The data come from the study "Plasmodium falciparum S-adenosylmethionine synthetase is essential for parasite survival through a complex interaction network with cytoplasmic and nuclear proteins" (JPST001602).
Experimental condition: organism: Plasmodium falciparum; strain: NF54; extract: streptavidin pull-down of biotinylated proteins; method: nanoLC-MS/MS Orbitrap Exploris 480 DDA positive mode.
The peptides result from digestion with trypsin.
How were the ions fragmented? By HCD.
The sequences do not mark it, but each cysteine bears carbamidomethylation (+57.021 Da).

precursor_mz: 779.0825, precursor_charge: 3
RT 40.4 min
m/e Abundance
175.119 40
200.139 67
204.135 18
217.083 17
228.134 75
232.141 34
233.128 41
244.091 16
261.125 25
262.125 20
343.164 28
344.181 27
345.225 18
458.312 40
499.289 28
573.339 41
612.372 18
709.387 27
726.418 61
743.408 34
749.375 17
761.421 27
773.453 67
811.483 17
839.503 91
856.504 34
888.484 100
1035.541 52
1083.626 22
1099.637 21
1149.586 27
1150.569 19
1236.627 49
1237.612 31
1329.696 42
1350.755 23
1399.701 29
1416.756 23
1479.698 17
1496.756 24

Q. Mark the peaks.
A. y1 175.119; int. IN-CO 200.139; int. IN 228.134; y2 232.141; int. PY-CO 233.128; int. PY 261.125; y3 345.225; y4 458.312; b4 499.289; y5 573.339; b5 612.372; b6-NH3 709.387; b6 726.418; y7 773.453; b7 839.503; y8 888.484; y9 1035.541; b9 1099.637; y10 1149.586; y11 1236.627; y12 1399.701; y13-NH3 1479.698; y13 1496.756

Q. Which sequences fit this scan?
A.
#1 KQELINLPYSNFDSLDLIGR: almost certain

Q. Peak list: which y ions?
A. y1, y2, y3, y4, y5, y7, y8, y9, y10, y11, y12 and y13.

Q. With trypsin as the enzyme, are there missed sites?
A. 1, C-terminal to K1.

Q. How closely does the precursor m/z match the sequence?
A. The deviation from the calculated m/z of 779.0813 is +1.6 ppm.